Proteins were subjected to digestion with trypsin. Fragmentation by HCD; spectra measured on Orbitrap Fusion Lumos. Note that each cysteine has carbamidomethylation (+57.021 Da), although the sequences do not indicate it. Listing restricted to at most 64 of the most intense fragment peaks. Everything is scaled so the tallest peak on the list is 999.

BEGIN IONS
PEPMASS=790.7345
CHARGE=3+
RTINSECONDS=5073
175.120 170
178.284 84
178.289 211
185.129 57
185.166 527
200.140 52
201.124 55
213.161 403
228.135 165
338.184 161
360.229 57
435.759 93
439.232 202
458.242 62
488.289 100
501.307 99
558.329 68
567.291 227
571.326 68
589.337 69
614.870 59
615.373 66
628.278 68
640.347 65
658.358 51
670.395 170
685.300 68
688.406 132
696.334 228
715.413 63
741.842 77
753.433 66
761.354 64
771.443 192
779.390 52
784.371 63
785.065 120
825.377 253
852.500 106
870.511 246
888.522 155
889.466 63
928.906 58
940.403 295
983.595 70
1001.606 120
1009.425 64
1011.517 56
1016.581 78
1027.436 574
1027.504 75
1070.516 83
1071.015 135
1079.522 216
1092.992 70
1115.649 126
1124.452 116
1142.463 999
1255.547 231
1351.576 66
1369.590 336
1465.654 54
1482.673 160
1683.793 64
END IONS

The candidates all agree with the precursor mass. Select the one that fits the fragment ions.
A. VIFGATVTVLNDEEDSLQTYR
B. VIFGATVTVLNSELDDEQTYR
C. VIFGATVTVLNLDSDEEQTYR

Select C (VIFGATVTVLNLDSDEEQTYR).

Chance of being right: 0.99
Ions assigned:
y9 1142.463
y8 1027.436
a2 185.166
b2 213.161
y11 1369.590
y7 940.403
y6 825.377
b9-H2O 870.511
y10 1255.547
y5 696.334
y4 567.291
y19 2+ 1079.522
y3 439.232
b8-H2O 771.443
y1 175.120
b7-H2O 670.395
internal LN 228.135
y2 338.184
y12 1482.673
b9 888.522
y19-NH3 2+ 1071.015
b7 688.406
b11 1115.649
prec-NH3 3+ 785.065
b10 1001.606
y9-H2O 1124.452
b5 488.289
y19-H2O 2+ 1070.516
y12 2+ 741.842
b10-H2O 983.595
b6 589.337
y10 2+ 628.278
y11 2+ 685.300
b6-H2O 571.326
y11-H2O 1351.576
y8-H2O 1009.425
b3 360.229
internal TV 201.124
y12-NH3 1465.654
internal LN-CO 200.140